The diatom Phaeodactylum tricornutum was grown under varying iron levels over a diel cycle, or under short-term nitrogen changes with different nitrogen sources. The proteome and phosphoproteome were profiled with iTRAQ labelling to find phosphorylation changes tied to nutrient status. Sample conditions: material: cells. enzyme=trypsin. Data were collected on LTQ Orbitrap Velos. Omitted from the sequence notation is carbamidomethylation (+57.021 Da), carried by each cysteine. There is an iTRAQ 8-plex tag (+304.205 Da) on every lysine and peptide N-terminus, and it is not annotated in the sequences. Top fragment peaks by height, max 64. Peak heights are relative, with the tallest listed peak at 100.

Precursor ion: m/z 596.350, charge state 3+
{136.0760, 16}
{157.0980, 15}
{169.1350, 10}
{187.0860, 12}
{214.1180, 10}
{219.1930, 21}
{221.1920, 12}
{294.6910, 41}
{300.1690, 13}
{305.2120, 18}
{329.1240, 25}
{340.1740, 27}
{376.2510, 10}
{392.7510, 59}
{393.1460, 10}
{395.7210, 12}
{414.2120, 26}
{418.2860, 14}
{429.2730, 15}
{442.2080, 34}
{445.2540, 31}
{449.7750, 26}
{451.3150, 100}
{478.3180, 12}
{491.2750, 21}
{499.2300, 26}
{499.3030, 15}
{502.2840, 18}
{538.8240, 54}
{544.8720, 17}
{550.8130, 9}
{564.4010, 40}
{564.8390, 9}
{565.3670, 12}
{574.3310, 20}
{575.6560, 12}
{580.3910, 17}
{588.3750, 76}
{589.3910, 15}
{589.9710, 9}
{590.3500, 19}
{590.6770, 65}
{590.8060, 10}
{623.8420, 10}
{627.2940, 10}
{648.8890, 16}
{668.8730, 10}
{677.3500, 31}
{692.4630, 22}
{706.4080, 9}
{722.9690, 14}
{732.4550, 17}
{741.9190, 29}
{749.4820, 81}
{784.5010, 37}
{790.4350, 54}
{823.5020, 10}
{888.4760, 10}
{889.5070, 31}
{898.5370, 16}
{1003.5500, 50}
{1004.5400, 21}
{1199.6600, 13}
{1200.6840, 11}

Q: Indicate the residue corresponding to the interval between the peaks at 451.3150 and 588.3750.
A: The spacing comes out at 137.0600. That corresponds to histidine (H), residue mass 137.0589.

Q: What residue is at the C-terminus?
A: K, that is, lysine.

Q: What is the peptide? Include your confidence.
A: AN(deam)WIVNPVHK - 99%

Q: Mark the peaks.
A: {"451.3150": "y1", "588.3750": "y2", "294.6910": "y2^2+", "784.5010": "y4", "392.7510": "y4^2+", "898.5370": "y5", "449.7750": "y5^2+", "499.3030": "y6^2+", "648.8890": "y8^2+", "706.4080": "y9^2+", "376.2510": "b1", "491.2750": "b2", "677.3500": "b3", "790.4350": "b4", "889.5070": "b5", "1003.5500": "b6", "1199.6600": "b8", "668.8730": "b9^2+", "590.3500": "precursor-H2O^3+", "590.6770": "precursor-NH3^3+", "214.1180": "int(VN)", "300.1690": "int(WI)", "305.2120": "intact tag"}

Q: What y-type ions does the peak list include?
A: y1, y2, y4, y5, y6, y8 and y9.

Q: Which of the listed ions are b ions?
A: b1, b2, b3, b4, b5, b6, b8 and b9.

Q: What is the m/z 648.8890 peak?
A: The peak at m/z 648.8890 belongs to y8^2+, i.e. the last 8 residues (WIVNPVHK), charge 2+.

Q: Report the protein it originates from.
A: Ribosomal protein L15 (PHATR_25714, B5Y502), residues 148 to 157.